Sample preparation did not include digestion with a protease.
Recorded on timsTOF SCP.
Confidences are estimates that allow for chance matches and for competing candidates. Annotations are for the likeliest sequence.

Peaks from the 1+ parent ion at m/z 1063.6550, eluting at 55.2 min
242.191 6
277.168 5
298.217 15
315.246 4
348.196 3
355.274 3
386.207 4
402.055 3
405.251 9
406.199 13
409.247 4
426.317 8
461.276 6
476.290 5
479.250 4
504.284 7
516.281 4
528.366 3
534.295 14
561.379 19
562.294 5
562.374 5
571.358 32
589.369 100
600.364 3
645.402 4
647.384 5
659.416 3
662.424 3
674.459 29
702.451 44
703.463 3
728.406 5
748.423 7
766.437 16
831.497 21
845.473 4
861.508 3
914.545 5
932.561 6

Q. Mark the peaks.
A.
y6+ 766.437
b3+ +ALL 298.217
b4+ +K 426.317
b5+ +Y 589.369
b6+ +I 702.451
b7+ +E 831.497
b8+ +T 932.561
y6-H2O+ 748.423
y7-H2O+ 861.508
b5-H2O+ 571.358
b8-H2O+ 914.545
a5+ 561.379
a6+ 674.459
LK internal 242.191
LLK internal 355.274
LKY internal 405.251
YIE internal 406.199
KYIE internal 534.295
a5+ isotope 562.374
b6+ isotope 703.463

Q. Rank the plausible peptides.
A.
1. ALLKYIETL | 90%
2. AILKYIETL | 5%

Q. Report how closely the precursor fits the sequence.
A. By calculation the m/z is 1063.6398, which means an error of +14.3 ppm.

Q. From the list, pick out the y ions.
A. y6.